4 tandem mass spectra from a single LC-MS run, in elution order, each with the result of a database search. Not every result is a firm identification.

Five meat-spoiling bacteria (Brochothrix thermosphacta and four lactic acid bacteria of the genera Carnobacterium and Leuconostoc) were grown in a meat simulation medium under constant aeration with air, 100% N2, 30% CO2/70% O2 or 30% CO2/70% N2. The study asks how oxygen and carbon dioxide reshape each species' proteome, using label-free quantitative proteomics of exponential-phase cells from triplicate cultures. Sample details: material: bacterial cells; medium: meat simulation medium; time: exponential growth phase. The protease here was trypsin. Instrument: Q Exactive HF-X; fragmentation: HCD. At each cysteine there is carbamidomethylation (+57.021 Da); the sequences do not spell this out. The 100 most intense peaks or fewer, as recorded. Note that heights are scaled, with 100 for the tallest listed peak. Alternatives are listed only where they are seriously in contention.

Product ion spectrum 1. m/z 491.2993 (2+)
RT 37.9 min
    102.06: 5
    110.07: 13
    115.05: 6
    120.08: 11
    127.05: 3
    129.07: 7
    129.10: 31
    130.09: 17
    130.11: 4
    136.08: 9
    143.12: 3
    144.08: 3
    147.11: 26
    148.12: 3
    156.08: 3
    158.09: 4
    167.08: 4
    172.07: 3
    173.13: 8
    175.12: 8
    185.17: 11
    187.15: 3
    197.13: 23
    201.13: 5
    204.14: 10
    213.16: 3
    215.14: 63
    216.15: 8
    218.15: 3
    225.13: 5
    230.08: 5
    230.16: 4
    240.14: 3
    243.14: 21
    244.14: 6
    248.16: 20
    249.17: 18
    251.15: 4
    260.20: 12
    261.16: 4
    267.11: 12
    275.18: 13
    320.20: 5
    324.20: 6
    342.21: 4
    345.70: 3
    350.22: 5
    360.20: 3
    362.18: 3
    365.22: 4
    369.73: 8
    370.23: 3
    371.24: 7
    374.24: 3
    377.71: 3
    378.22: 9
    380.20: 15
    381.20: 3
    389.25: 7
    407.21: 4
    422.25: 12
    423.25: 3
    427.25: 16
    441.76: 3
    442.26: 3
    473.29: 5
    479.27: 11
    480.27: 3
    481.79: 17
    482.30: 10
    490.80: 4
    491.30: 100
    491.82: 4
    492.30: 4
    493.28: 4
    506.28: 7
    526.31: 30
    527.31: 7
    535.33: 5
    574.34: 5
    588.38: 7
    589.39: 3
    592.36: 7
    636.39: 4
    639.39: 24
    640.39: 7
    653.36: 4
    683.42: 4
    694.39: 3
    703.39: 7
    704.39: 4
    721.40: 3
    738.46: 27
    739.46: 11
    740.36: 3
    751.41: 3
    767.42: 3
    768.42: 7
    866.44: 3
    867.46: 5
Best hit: EIVLHELK picked at isotope +1 - very strong
Modified residues: none; Monoisotopic mass: 979.5702 Da; Observed mass: 980.584 Da (M+1 peak)
Annotation: 102.06 = a1, 110.07 = imm. H, 129.10 = y1-H2O, 130.09 = y1-NH3, 130.11 = y1-H2O isotope, 147.11 = y1, 148.12 = y1 isotope, 185.17 = internal-IV-CO, 213.16 = internal-IV, 215.14 = a2, 216.15 = a2 isotope, 225.13 = b2-H2O, 243.14 = b2, 244.14 = b2 isotope, 251.15 = internal-LH, 260.20 = y2, 267.11 = internal-HE, 320.20 = y5++, 324.20 = b3-H2O, 342.21 = b3, 350.22 = internal-VLH, 369.73 = y6++, 370.23 = y6++ isotope, 371.24 = y3-H2O, 380.20 = internal-LHE, 381.20 = internal-LHE isotope, 389.25 = y3, 479.27 = internal-VLHE, 480.27 = internal-VLHE isotope, 481.79 = precursor-H2O++, 482.30 = precursor-H2O++ isotope, 490.80 = precursor++, 491.30 = precursor++ isotope, 493.28 = internal-LHEL, 526.31 = y4, 527.31 = y4 isotope, 574.34 = b5-H2O, 592.36 = b5, 639.39 = y5, 640.39 = y5 isotope, 703.39 = b6-H2O, 704.39 = b6-H2O isotope, 721.40 = b6, 738.46 = y6, 739.46 = y6 isotope

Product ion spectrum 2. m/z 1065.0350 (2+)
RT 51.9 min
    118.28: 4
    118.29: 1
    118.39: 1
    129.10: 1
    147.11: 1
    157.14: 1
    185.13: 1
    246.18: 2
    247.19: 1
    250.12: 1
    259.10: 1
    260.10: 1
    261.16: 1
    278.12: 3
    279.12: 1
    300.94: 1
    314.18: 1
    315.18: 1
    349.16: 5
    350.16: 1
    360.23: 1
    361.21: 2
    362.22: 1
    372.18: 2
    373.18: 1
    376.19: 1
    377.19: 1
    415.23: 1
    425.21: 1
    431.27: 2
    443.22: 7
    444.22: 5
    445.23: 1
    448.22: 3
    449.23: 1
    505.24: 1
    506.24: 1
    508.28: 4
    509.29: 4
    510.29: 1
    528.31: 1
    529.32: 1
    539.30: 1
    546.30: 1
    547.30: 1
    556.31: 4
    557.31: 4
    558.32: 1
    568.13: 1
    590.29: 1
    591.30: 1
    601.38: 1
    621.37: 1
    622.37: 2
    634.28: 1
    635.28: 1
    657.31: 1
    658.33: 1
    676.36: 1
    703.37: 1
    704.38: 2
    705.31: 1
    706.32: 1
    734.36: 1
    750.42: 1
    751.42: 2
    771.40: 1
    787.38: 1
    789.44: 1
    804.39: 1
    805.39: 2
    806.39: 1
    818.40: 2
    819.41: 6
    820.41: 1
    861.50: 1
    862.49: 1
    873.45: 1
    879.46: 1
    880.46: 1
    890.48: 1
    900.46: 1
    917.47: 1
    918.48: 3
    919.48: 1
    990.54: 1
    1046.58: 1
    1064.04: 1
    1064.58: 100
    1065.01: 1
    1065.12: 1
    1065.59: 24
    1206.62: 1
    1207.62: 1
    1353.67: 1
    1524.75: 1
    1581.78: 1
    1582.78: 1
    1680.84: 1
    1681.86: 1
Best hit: NYAVVGGNFTDEPYGIAVNK picked at isotope +1 - very strong
Modified residues: none; Monoisotopic mass: 2127.0273 Da; Observed mass: 2128.055 Da (M+1 peak)
Annotation: 129.10 = y1-H2O, 147.11 = y1, 250.12 = a2, 261.16 = y2, 278.12 = b2, 279.12 = b2 isotope, 349.16 = b3, 350.16 = b3 isotope, 360.23 = y3, 431.27 = y4, 448.22 = b4, 449.23 = b4 isotope, 547.30 = b5, 601.38 = y6, 861.50 = y8, 862.49 = y8 isotope, 917.47 = y18-NH3++, 990.54 = y9, 1206.62 = y11, 1207.62 = y11 isotope, 1524.75 = y14, 1581.78 = y15, 1582.78 = y15 isotope, 1680.84 = y16, 1681.86 = y16 isotope

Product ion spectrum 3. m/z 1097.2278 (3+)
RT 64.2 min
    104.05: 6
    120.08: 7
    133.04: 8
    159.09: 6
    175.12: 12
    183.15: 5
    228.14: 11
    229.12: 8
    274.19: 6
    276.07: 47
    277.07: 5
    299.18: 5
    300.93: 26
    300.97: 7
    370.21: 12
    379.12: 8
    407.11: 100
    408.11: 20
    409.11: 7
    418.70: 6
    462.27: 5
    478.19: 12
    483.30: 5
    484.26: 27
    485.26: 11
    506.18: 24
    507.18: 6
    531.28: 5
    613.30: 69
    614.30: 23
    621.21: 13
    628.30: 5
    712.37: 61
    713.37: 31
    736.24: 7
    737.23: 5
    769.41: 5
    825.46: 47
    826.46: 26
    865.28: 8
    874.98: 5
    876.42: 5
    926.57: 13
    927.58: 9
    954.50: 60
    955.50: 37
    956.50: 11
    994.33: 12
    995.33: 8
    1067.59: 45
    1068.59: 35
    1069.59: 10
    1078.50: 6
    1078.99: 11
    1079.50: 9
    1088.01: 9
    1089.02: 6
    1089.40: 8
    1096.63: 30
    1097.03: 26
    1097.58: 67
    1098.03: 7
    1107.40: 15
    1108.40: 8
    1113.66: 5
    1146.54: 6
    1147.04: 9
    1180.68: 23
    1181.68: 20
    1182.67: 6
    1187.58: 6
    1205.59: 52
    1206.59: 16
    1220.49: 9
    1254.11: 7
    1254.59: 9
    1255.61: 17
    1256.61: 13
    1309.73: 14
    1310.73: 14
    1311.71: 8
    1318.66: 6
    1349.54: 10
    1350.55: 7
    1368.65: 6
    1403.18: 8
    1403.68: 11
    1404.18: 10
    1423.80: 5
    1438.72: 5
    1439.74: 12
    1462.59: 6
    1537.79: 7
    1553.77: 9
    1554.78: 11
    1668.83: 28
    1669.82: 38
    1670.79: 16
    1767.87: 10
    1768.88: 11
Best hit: AAINIAEVTLVFDNEDGFLPDDHTEVSVTR picked at isotope +2 - moderate
Observed mass: 3288.662 Da (M+2 peak)
Annotation: 120.08 = imm. F, 175.12 = y1, 370.21 = b4, 462.27 = y4, 483.30 = b5, 628.30 = y11++, 1088.01 = y19-H2O++, 1146.54 = y20++, 1147.04 = y20++ isotope, 1255.61 = y11, 1256.61 = y11 isotope, 1403.18 = y25++, 1403.68 = y25++ isotope, 1404.18 = y25++ 2nd isotope, 1554.78 = y14-H2O, 1669.82 = y15-H2O, 1670.79 = y15-NH3

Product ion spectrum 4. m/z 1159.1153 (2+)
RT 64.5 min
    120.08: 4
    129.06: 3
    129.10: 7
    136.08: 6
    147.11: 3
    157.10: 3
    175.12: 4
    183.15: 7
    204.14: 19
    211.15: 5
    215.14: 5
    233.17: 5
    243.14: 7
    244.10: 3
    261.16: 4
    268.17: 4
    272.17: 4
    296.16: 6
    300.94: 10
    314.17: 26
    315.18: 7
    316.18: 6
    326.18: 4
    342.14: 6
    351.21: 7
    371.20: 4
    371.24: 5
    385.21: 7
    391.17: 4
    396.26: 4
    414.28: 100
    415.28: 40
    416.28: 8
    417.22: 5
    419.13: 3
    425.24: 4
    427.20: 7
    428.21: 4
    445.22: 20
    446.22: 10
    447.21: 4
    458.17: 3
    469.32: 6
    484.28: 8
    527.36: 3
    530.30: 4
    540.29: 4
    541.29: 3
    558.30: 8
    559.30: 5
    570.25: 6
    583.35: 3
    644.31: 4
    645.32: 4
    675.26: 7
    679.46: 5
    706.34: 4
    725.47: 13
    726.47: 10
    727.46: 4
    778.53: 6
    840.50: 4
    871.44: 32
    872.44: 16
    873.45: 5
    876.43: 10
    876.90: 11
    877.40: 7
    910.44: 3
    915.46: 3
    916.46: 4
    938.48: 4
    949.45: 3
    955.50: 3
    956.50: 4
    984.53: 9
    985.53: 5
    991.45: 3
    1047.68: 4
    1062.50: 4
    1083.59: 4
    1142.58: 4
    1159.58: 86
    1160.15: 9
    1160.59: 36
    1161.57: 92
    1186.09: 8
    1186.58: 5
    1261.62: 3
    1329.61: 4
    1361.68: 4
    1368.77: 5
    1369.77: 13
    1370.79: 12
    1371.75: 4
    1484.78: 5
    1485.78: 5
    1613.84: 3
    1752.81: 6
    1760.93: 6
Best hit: EIAMIFQDPMTSLN[+0.9840]PTIPIGK - strong
Modified residues: deamidation on N14; Monoisotopic mass: 2316.1745 Da; Observed mass: 2316.216 Da
Annotation: 120.08 = imm. F, 129.10 = y1-H2O, 147.11 = y1, 204.14 = y2, 215.14 = a2, 243.14 = b2, 268.17 = internal-PIG, 296.16 = b3-H2O, 314.17 = b3, 315.18 = b3 isotope, 326.18 = internal-LN[+0.9840]P, 391.17 = internal-FQD, 396.26 = y4-H2O, 414.28 = y4, 415.28 = y4 isotope, 416.28 = y4 2nd isotope, 417.22 = a4, 427.20 = b4-H2O, 428.21 = b4-H2O isotope, 445.22 = b4, 446.22 = b4 isotope, 527.36 = y5, 540.29 = b5-H2O, 558.30 = b5, 559.30 = b5 isotope, 725.47 = y7, 726.47 = y7 isotope, 840.50 = y8, 1369.77 = y13, 1370.79 = y13 isotope, 1484.78 = y14, 1485.78 = y14 isotope